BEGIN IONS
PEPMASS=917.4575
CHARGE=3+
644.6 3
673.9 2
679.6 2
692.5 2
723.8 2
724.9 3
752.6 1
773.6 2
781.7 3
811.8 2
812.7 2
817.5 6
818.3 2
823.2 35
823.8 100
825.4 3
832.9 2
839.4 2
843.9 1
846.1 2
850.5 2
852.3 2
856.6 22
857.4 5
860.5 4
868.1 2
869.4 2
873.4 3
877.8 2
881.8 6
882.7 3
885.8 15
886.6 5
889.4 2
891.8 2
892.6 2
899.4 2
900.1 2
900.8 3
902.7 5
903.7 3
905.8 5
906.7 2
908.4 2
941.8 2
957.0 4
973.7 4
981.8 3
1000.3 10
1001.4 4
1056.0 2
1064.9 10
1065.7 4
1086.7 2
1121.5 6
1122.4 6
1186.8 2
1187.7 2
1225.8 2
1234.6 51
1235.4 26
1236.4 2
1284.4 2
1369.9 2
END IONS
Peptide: LAVPEIESAAPDSIHVTDATVDDTQR (strong, 90%)
PTMs: none
Theoretical neutral mass: 2749.3406 Da
Explained intensity: 31%
Backbone bonds with an ion: 6 of 25
Measured neutral mass: 2749.351 Da
Stretches of unproven order: L1-V3, P4-I6, P11-V16, T17-R26
Annotated peaks: 1121.5 (y10), 885.8 (y16(2+)), 1000.3 (y19(2+) +SAA), 1064.9 (y20(2+) +E), 1234.6 (y23(2+) +PEI), 823.2 (y23(3+)), 839.4 (b8)

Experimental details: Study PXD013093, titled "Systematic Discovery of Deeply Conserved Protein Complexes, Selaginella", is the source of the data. Organism of origin: Selaginella moellendorffii. Recorded for this sample: run type: fraction series; material: green tissue; extract: native protein extract, size exclusion chromatography; fraction: SEC fraction 05. Digestion of the proteins employed trypsin. Data acquired on Orbitrap Fusion Lumos. MS2 resolution: low (0.5 m/z tolerance).